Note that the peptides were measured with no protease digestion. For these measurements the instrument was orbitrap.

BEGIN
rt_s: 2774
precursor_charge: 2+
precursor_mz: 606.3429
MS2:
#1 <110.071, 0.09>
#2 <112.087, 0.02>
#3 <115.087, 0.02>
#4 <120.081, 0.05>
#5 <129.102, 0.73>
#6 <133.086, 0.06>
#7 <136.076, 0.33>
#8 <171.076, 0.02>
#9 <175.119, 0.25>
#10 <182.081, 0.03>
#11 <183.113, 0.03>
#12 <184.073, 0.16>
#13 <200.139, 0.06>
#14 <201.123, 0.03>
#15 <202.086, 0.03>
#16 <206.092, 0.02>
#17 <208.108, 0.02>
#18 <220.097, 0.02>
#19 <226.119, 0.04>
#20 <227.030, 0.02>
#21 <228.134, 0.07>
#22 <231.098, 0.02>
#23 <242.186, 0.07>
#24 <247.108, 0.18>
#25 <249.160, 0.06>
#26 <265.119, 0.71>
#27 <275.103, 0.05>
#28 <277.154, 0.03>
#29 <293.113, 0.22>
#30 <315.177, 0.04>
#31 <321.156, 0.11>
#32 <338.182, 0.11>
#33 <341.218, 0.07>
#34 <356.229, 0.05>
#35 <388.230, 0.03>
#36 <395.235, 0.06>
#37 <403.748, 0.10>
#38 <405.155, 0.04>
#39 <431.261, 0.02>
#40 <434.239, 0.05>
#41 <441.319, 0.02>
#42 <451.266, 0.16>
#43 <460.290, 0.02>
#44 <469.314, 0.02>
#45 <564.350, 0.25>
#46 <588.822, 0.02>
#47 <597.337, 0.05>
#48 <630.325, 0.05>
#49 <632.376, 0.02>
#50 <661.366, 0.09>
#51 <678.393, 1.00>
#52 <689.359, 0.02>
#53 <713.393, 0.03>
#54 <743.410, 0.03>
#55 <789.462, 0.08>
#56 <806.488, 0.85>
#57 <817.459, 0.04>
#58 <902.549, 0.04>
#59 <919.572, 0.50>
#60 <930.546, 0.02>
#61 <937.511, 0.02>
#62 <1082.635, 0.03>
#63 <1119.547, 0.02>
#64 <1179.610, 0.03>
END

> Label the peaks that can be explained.
ion	m/z
y(1) +R	175.119
y(2) +Y	338.182
y(3) +I	451.266
y(4) +I	564.350
y(5) +N	678.393
y(6) +K	806.488
y(6) 2+	403.748
y(7) +L	919.572
y(7) 2+	460.290
y(8) +Y	1082.635
b(2) +EY	293.113
y(2)-NH3	321.156
y(3)-NH3	434.239
y(5)-NH3	661.366
y(6)-NH3	789.462
y(6)-NH3 2+	395.235
y(7)-NH3	902.549
b(2)-H2O	275.103
b(5)-H2O	630.325
b(6)-H2O	743.410
a(2)	265.119
precursor-H2O 2+	597.337
NI-CO internal	200.139
NI internal	228.134
LK internal	242.186
YL-CO internal	249.160
YL internal	277.154
NII internal	341.218
LKN internal	356.229
LKNI internal	469.314
immonium R-NH3	112.087
immonium Y	136.076

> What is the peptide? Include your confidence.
{"EYLKNIIYR": "confident"}

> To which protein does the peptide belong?
GRIP and coiled-coil domain-containing protein 1 (GCC1, Q96CN9), residues 721 to 729.

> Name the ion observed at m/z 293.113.
The peak at m/z 293.113 belongs to b(2), i.e. the first 2 residues (EY), charge 1+.

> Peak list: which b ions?
b2.